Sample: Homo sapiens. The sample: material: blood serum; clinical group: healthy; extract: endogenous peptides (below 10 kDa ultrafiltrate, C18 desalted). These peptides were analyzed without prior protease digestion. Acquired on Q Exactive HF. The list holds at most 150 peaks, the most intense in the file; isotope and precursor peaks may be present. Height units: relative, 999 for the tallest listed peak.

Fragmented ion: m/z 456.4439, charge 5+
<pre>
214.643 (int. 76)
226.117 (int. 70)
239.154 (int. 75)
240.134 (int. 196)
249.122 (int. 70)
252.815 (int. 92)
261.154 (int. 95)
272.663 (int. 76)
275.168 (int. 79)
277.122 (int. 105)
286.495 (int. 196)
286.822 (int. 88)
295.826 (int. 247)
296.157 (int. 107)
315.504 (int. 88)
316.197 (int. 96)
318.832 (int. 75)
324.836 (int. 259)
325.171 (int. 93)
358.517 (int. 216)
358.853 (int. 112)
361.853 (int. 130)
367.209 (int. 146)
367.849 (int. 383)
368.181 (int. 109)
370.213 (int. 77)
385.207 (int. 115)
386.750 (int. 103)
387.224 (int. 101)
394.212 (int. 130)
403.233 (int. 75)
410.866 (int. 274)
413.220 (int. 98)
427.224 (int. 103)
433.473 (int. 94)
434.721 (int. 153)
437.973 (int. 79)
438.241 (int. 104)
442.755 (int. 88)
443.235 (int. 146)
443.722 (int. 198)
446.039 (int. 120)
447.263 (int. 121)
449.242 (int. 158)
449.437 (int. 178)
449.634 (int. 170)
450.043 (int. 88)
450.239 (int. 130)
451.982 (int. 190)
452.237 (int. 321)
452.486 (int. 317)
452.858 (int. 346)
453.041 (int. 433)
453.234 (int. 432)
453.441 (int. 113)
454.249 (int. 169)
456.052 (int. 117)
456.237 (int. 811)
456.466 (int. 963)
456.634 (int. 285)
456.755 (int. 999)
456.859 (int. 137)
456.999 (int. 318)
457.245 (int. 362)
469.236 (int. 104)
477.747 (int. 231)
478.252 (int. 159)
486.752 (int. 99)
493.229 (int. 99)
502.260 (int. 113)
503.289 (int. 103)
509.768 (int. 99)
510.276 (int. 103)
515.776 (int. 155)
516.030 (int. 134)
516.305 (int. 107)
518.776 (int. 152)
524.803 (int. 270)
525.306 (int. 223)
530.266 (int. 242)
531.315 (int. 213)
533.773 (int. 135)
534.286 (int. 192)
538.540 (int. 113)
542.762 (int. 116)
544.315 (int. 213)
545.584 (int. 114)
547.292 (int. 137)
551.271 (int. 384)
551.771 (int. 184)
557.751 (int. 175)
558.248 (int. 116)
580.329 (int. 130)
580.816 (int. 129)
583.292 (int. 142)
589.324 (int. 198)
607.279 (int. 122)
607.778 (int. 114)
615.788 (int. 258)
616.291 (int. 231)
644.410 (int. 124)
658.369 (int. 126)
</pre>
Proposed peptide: RRRGETESEEFEKLKQKQ
ID confidence: 99%
Not ruled out: nothing close
Modifications: none; Formula: C95H160N32O33; Calculated monoisotopic mass: 2277.1826 Da; Matched intensity: 38%; Bonds covered: 10 of 17; Protein: Caldesmon (CALD1, Q05682); Protein positions: 541-558; Organism: Homo sapiens
Assignments:
453.041	p-NH3 5+
453.234	p-NH3 5+ 13C
551.271	b(9) 2+
367.849	b(9) 3+
410.866	b(10) 3+
524.803	y(8) 2+
324.836	b(8) 3+
615.788	b(10) 2+
295.826	b(7) 3+
477.747	b(8)-H2O 2+
616.291	b(10) 2+ 13C
525.306	y(8) 2+ 13C
531.315	y(4)
589.324	y(9) 2+
551.771	b(9) 2+ 13C
478.252	b(8)-H2O 2+ 13C
434.721	b(7)-NH3 2+
443.235	b(7) 2+
583.292	b(14) 3+
580.329	y(9)-H2O 2+
580.816	y(9)-NH3 2+
644.410	y(5)
607.279	b(10)-NH3 2+
542.762	b(9)-NH3 2+
607.778	b(10)-NH3 2+ 13C
545.584	b(13) 3+
453.441	p-NH3 5+ 13C2
368.181	b(9) 3+ 13C
296.157	b(7) 3+ 13C
516.305	y(8)-NH3 2+
277.122	int. EF
386.750	y(6) 2+
486.752	b(8) 2+
325.171	b(8) 3+ 13C
252.815	b(6) 3+
442.755	y(7)-NH3 2+
275.168	y(2)
370.213	b(6)-NH3 2+
403.233	y(3)
249.122	int. EF-CO